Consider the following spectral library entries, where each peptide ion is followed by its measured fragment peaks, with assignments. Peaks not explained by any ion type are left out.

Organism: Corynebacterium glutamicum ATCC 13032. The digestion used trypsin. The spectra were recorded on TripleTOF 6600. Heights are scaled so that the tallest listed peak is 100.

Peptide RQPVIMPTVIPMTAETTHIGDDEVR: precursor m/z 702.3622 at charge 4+
m/z 104.054 relInt 18 ann imm M,
m/z 110.072 relInt 27 ann imm H,
m/z 175.118 relInt 41 ann y1+,
m/z 274.191 relInt 59 ann y2+,
m/z 285.168 relInt 17 ann b2+,
m/z 403.223 relInt 23 ann y3+,
m/z 481.285 relInt 27 ann b4+,
m/z 518.263 relInt 23 ann y4+,
m/z 566.376 relInt 42 ann a5+,
m/z 594.373 relInt 83 ann b5+,
m/z 690.316 relInt 60 ann y6+,
m/z 725.414 relInt 100 ann b6+,
m/z 803.383 relInt 44 ann y7+,
m/z 905.496 relInt 55 ann b8-H2O+,
m/z 923.515 relInt 26 ann b8+,
m/z 940.442 relInt 34 ann y8+,
m/z 994.584 relInt 48 ann a9+,
m/z 1022.585 relInt 25 ann b9+,
m/z 1041.480 relInt 25 ann y9+,
m/z 1142.542 relInt 35 ann y10+,
m/z 1671.747 relInt 13 ann y15+
Conf.: 0.99

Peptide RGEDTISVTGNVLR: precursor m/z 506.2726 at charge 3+
m/z 112.086 relInt 12 ann imm R-NH3,
m/z 158.094 relInt 16 ann y1-NH3+,
m/z 175.120 relInt 43 ann y1+,
m/z 271.172 relInt 12 ann y2-NH3+,
m/z 343.178 relInt 13 ann b3+,
m/z 458.201 relInt 100 ann b4+,
m/z 531.252 relInt 10 ann a5+,
m/z 541.244 relInt 24 ann b5-H2O+,
m/z 558.328 relInt 33 ann y5+,
m/z 559.247 relInt 89 ann b5+,
m/z 654.323 relInt 9 ann b6-H2O+,
m/z 659.389 relInt 98 ann y6+,
m/z 672.333 relInt 27 ann b6+,
m/z 731.366 relInt 16 ann a7+,
m/z 741.356 relInt 62 ann b7-H2O+,
m/z 758.455 relInt 9 ann y7+,
m/z 759.376 relInt 37 ann b7+,
m/z 845.476 relInt 34 ann y8+
Conf.: 0.99